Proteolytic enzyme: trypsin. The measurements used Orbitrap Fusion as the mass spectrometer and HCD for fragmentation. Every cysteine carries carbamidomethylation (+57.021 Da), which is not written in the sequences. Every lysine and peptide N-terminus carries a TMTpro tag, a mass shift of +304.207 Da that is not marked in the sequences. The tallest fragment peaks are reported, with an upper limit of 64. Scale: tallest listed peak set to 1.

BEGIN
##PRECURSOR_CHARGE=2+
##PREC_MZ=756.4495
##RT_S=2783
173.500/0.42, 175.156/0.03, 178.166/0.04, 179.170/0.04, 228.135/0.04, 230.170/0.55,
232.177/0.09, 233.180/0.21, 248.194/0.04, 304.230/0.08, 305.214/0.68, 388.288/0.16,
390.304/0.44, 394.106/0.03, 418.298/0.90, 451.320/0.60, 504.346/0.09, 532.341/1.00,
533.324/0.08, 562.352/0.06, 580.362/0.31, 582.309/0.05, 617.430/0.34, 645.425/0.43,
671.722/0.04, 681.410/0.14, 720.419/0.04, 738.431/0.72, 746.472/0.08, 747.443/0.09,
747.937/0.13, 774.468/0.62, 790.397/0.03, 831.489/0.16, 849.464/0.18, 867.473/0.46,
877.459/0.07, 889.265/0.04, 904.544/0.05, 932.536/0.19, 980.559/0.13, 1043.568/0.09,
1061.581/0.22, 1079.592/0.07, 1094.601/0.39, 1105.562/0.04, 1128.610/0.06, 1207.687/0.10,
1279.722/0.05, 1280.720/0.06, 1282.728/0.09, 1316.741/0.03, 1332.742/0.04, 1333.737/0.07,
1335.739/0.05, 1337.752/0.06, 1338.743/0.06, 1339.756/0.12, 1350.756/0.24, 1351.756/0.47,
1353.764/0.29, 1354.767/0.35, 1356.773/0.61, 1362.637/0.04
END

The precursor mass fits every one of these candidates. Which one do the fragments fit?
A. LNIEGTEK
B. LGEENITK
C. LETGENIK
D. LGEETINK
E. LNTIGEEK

The peptide is LNIEGTEK (A). Matched b and y fragment ions: 14 for A, 4 for B, 4 for C, 4 for D and 9 for E.

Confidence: confident
Ion assignments: y1 +K = 451.320; y2 +E = 580.362; y3 +T = 681.410; y4 +G = 738.431; y5 +E = 867.473; y6 +I = 980.559; y7 +N = 1094.601; b1 +L = 418.298; b2 +N = 532.341; b3 +I = 645.425; b4 +E = 774.468; b5 +G = 831.489; b6 +T = 932.536; b7 +E = 1061.581; y2-H2O = 562.352; y4-H2O = 720.419; y5-H2O = 849.464; b7-H2O = 1043.568; a1 = 390.304; a2 = 504.346; a3 = 617.430; a4 = 746.472; a6 = 904.544; parent-H2O++ = 747.443; parent-NH3++ = 747.937; internal-NI = 228.135; cleaved tag = 305.214